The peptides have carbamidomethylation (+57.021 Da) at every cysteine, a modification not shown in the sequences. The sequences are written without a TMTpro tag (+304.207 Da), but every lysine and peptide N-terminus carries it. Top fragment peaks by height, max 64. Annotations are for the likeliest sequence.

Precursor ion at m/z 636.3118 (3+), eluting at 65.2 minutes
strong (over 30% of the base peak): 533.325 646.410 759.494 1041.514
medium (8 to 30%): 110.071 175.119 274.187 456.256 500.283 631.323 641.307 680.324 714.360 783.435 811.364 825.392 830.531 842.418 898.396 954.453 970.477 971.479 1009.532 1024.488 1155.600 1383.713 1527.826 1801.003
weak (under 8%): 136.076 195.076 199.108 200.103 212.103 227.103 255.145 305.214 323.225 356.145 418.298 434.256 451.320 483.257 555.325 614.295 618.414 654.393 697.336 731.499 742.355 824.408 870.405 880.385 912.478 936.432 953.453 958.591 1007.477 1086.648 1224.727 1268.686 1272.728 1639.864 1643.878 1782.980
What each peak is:
175.119  y1
255.145  y2-NH3
305.214  whole tag
434.256  b1
456.256  y4
555.325  y5
654.393  y6
680.324  b3
783.435  y7
811.364  b4
870.405  a5
880.385  b5-H2O
898.396  b5
912.478  y8
1009.532  y9
First choice: EMDMSPEEVVPSPR
Confidence: secure
Formula: C74[13C]7H132N18[15N]2O28S2
Theoretical neutral mass: 1905.9137 Da
Error: -0.1 ppm
Explained intensity: 16%
Observed mass: 1905.914 Da
Residues whose order the peaks leave open: M2-D3, P11-P13

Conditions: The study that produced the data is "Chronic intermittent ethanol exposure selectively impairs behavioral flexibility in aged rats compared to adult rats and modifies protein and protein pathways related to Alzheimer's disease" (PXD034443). Sample source (organism): Rattus norvegicus. Sample conditions: material: hippocampus; time: aged (70 weeks old at start); tmt mix: ethanol gavage and water gavage rats; fraction: 10. Peptides were generated by digestion with trypsin. Acquisition instrument: Q Exactive HF.